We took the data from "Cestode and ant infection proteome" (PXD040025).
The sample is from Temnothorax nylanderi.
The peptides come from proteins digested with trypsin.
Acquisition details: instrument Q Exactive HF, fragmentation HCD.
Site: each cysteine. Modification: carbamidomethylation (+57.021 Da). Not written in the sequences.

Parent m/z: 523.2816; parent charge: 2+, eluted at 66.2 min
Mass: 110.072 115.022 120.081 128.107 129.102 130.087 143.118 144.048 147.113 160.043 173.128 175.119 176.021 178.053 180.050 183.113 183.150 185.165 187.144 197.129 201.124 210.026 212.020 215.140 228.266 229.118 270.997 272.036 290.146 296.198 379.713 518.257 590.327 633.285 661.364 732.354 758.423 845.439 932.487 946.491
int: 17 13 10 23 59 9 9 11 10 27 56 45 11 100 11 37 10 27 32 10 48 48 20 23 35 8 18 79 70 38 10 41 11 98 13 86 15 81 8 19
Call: VTLVDIDDR (confidence 0.99)
PTMs: none
Chemical formula: C44H76N12O17
Theoretical neutral mass: 1044.5451 Da
Precursor mass error: +3.4 ppm
Intensity explained: 53%
Bond coverage: 7 of 8
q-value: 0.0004
Order taken from the database: I6-D7
Assignments: y1 at 175.119 | y2 at 290.146 | y4 at 518.257 | y5 at 633.285 | y6 at 732.354 | y7 at 845.439 | y8 at 946.491 | b2 at 201.124 | b2-H2O at 183.113 | b3-H2O at 296.198 | a2 at 173.128 | internal-TL-CO at 187.144 | internal-TL-H2O at 197.129 | internal-TL at 215.140 | internal-DI at 229.118